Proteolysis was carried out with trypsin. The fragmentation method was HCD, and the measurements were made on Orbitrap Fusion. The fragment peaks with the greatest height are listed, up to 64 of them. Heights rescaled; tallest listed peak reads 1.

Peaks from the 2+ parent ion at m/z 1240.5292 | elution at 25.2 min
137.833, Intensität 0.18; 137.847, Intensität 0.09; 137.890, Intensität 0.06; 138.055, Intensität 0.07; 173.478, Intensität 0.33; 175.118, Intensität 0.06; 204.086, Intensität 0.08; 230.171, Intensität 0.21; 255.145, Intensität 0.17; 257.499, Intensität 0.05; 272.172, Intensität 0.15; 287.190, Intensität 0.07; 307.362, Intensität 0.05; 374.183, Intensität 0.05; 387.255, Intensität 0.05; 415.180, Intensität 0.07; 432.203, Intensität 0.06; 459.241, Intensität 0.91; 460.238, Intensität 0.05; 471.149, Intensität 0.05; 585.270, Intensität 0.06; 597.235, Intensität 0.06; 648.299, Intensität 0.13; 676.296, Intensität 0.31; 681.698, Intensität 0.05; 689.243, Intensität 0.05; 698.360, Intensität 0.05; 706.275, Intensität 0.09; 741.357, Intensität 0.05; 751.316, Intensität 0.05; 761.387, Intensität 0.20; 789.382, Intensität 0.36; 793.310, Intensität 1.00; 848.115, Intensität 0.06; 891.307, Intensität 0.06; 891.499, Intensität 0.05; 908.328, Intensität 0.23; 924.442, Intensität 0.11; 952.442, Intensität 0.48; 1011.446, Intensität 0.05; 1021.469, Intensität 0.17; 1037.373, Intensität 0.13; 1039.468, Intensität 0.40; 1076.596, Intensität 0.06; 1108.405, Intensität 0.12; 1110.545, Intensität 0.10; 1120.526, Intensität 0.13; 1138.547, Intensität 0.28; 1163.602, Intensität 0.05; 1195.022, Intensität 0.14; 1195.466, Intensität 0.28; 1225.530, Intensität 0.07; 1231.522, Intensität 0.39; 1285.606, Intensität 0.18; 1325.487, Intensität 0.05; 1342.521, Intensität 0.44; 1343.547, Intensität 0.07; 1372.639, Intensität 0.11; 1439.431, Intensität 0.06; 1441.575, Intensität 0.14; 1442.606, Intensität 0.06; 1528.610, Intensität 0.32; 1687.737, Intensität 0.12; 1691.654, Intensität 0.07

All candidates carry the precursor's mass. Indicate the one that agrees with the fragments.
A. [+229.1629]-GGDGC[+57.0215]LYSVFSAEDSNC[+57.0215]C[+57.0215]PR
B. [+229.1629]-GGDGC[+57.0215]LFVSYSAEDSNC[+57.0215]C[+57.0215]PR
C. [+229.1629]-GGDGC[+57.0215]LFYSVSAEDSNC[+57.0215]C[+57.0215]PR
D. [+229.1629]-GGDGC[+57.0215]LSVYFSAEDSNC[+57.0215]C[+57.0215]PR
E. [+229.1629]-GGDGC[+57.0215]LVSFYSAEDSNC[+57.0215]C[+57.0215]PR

A fits best. Count the b and y ions that match: 23 for A, 17 for B, 17 for C, 19 for D and 17 for E.

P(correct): 99%
Identified fragments: 175.118 -> y1; 272.172 -> y2; 432.203 -> y3; 706.275 -> y5; 793.310 -> y6; 908.328 -> y7; 1037.373 -> y8; 1108.405 -> y9; 1195.466 -> y10; 1342.521 -> y11; 1441.575 -> y12; 1528.610 -> y13; 1691.654 -> y14; 287.190 -> b1; 459.241 -> b3; 676.296 -> b5; 789.382 -> b6; 952.442 -> b7; 1039.468 -> b8; 1138.547 -> b9; 1285.606 -> b10; 1372.639 -> b11; 1687.737 -> b14; 255.145 -> y2-NH3; 415.180 -> y3-NH3; 689.243 -> y5-NH3; 891.307 -> y7-NH3; 1325.487 -> y11-NH3; 1021.469 -> b8-H2O; 1120.526 -> b9-H2O; 648.299 -> a5; 924.442 -> a7; 1110.545 -> a9; 1231.522 -> precursor-H2O++; 230.171 -> intact tag